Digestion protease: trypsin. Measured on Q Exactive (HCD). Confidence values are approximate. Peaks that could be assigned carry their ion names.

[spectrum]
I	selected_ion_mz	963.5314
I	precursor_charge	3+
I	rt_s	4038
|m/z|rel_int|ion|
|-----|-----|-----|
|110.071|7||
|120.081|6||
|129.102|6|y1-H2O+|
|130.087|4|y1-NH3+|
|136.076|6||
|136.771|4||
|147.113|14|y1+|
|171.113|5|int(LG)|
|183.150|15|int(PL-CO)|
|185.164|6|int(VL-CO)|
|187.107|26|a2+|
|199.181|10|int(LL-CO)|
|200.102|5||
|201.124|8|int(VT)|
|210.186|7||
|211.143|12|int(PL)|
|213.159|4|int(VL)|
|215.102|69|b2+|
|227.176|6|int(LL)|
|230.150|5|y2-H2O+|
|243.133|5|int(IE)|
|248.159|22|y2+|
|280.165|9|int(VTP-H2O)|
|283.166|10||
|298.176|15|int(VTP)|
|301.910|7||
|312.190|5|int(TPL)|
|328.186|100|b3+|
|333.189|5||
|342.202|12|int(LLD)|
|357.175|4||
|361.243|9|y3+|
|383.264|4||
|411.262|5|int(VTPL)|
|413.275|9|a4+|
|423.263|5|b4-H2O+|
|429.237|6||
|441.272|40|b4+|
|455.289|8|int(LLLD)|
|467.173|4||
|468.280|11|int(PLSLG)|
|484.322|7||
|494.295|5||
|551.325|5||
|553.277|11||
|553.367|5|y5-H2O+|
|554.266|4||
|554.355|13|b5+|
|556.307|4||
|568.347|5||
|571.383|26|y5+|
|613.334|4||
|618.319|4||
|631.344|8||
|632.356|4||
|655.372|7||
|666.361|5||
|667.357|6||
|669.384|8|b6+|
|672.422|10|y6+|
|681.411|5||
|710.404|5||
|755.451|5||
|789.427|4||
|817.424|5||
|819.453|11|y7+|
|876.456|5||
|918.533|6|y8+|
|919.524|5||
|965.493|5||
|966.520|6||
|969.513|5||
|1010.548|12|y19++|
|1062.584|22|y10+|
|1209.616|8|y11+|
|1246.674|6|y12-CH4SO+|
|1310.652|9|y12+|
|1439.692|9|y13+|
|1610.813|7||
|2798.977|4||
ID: DVLLLDVTPLSLGIETM(ox)GSVM(ox)TPLITK
Confidence: confident, 99%
PTMs: oxidation on M17 and oxidation on M21
Molecular formula: C128H222N28O42S2
Calculated monoisotopic mass: 2887.5538 Da
Error: +6.4 ppm
Intensity explained: 73%
Backbone bonds with an ion: 17 of 26
Observed mass: 2887.572 Da
Residues whose order the peaks leave open: D1-V2, V7-T8, P9-I14, G18-S19, P23-L24